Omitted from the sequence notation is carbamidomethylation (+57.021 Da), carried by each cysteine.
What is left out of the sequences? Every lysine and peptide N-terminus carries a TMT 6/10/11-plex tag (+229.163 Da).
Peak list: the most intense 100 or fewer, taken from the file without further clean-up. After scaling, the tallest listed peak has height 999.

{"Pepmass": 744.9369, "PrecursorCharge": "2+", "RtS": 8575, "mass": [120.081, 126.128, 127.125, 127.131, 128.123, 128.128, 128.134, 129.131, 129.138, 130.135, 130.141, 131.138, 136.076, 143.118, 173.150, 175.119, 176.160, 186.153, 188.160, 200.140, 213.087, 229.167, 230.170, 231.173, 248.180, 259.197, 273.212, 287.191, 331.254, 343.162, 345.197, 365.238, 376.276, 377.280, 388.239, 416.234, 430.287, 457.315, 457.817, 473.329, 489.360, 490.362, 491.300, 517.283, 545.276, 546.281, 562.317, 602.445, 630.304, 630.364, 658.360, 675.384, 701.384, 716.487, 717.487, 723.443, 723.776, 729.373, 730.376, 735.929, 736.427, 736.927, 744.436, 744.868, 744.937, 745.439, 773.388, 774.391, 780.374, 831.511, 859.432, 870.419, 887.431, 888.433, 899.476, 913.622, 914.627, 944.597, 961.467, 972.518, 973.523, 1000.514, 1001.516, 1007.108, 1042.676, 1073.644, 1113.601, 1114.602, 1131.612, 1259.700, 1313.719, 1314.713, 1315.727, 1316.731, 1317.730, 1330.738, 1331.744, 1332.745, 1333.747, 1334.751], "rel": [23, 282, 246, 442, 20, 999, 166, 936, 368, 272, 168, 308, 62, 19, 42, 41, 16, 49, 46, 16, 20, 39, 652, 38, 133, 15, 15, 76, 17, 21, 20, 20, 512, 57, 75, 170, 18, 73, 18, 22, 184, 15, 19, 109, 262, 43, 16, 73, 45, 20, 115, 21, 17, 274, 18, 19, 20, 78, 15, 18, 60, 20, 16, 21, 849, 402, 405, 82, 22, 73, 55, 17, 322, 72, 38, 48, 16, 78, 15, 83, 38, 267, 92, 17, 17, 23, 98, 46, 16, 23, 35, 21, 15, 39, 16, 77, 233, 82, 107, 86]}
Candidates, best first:
1) GEELDNLIK (99%)
Modifications: only the fixed ones | Monoisotopic mass: 1487.8601 Da | Bond coverage: 8 of 8 | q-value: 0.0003 | Taxon: Homo sapiens | Observed mass: 1487.859 Da | Order not shown by the fragments: none
Fragment assignments: 376.276 [y1], 489.360 [y2], 602.445 [y3], 716.487 [y4], 831.511 [y5], 944.597 [y6], 1073.644 [y7], 287.191 [b1], 416.234 [b2], 545.276 [b3], 658.360 [b4], 773.388 [b5], 887.431 [b6], 1000.514 [b7], 1113.601 [b8], 259.197 [a1], 388.239 [a2], 517.283 [a3], 630.364 [a4], 859.432 [a6], 972.518 [a7], 735.929 [prec-H2O++], 736.427 [prec-NH3++], 744.937 [prec++], 343.162 [internal-LDN], 230.170 [cleaved tag], 126.128 [reporter], 127.125 [reporter], 127.131 [reporter], 128.123 [reporter], 128.128 [reporter], 128.134 [reporter], 129.131 [reporter], 129.138 [reporter], 130.135 [reporter], 130.141 [reporter], 131.138 [reporter], 231.173 [cleaved tag isotope], 377.280 [y1 isotope], 490.362 [y2 isotope], 546.281 [b3 isotope], 717.487 [y4 isotope], 736.927 [prec-NH3++ isotope], 745.439 [prec++ isotope], 774.391 [b5 isotope], 888.433 [b6 isotope], 973.523 [a7 isotope], 1001.516 [b7 isotope], 1114.602 [b8 isotope]

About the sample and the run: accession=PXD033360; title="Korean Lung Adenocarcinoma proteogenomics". Taxonomy: Homo sapiens. Sample details: material: lung tissue; clinical group: never-smoker lung adenocarcinoma without EGFR or ALK alteration; extract: tryptic peptides, high-pH reversed-phase fraction, global proteome; fraction: 5. Digestion: trypsin. Peptides were fragmented with HCD and the spectra were recorded on Q Exactive.